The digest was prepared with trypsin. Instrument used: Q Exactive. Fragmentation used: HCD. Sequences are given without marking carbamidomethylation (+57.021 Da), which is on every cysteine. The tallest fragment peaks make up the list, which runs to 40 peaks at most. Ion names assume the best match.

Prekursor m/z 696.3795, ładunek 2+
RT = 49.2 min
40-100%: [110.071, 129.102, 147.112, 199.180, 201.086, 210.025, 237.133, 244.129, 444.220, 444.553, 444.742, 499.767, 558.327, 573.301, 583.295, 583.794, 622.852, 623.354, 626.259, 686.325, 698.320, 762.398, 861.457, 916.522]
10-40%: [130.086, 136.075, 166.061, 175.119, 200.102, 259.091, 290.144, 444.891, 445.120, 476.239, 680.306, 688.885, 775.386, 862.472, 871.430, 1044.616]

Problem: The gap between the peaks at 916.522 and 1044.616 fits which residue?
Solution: They sit 128.094 apart, and that matches lysine (K) (residue mass 128.095).

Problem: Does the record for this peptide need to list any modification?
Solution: No, nothing to report.

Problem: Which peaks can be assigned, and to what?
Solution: 583.794 -> y11(2+) 13C, 110.071 -> H immonium, 916.522 -> b9, 583.295 -> y11(2+), 623.354 -> b12(2+) 13C, 199.180 -> a2, 558.327 -> b11(2+), 622.852 -> b12(2+), 259.091 -> y2-H2O, 476.239 -> y4, 1044.616 -> b10, 775.386 -> y7

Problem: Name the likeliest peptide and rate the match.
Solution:
- LLGPHVEGLKAEE - 99%

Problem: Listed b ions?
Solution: b9, b10, b11 and b12.

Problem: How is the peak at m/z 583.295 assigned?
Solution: Ion y11(2+) is the peak at m/z 583.295: the last 11 residues (GPHVEGLKAEE), charge 2+.